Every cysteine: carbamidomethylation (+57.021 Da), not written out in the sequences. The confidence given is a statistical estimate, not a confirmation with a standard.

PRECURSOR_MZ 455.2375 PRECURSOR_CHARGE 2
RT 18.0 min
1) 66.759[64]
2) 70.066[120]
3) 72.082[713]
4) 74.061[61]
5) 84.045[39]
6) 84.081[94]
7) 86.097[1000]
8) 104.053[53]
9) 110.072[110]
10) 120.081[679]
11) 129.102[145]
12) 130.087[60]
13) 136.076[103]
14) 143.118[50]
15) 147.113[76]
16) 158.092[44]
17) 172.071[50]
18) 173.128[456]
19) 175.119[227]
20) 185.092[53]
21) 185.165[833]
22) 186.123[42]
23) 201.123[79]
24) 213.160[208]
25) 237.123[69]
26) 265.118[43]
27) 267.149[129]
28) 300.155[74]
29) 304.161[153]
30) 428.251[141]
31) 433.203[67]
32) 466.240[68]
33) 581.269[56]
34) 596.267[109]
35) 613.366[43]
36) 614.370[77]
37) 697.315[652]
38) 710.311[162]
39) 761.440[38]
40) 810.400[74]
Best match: VITYEER
Posterior probability: 99%
Formula: C40H64N10O14
Intensity explained: 60%
Bond coverage: 6 of 6
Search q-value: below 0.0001
Source protein: DNA gyrase subunit B (gyrB, O33367)
Position in protein: 596-602
Neutral mass: 908.460 Da
Order not shown by the fragments: none
Fragment assignments:
1) 66.759[64] none
2) 70.066[120] none
3) 72.082[713] imm(V)
4) 74.061[61] imm(T)
5) 84.045[39] imm(E-H2O)
6) 84.081[94] none
7) 86.097[1000] imm(L/I)
8) 104.053[53] none
9) 110.072[110] none
10) 120.081[679] none
11) 129.102[145] none
12) 130.087[60] none
13) 136.076[103] imm(Y)
14) 143.118[50] none
15) 147.113[76] none
16) 158.092[44] y1-NH3
17) 172.071[50] none
18) 173.128[456] none
19) 175.119[227] y1
20) 185.092[53] none
21) 185.165[833] a2
22) 186.123[42] none
23) 201.123[79] none
24) 213.160[208] b2
25) 237.123[69] internal-TY-CO
26) 265.118[43] internal-TY
27) 267.149[129] none
28) 300.155[74] none
29) 304.161[153] y2
30) 428.251[141] none
31) 433.203[67] y3
32) 466.240[68] none
33) 581.269[56] none
34) 596.267[109] y4
35) 613.366[43] none
36) 614.370[77] none
37) 697.315[652] y5
38) 710.311[162] none
39) 761.440[38] none
40) 810.400[74] y6

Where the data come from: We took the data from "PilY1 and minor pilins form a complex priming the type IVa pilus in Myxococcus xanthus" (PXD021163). The sample comes from Myxococcus xanthus DK 1622. Recorded for this sample: strain: DK1622 derivative. Proteins were proteolysed with trypsin. Mass spectrometer used: Q Exactive.